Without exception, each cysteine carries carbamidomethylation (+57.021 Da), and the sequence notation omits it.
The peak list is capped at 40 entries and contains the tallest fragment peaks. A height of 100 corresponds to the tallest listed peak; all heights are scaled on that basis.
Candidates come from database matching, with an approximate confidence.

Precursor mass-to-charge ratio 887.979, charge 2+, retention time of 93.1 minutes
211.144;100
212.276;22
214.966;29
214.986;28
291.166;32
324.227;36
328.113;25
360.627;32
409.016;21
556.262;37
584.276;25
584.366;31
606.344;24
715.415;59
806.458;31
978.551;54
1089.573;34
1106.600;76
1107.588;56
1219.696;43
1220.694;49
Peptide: DTEPLIQTAK[+72.0211]TTLGSK
Match probability: 0.40
Measured neutral mass: 1773.943 Da
Marked peaks:
ion	m/z
y3	291.17
y6	606.34
y7	806.46
y9	978.55
y10	1106.60
y11	1219.70
y13(2+)	715.42
b5	556.26
y10-NH3	1089.57
b3-H2O	328.11
int(PL)	211.14
int(PLI)	324.23
y11 iso1	1220.69

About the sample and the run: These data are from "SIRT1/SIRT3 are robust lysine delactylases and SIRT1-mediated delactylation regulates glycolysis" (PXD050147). Species sampled: Homo sapiens. Cleavage enzyme: trypsin. The peptide ions were fragmented by HCD; the mass spectrometer was Q Exactive HF.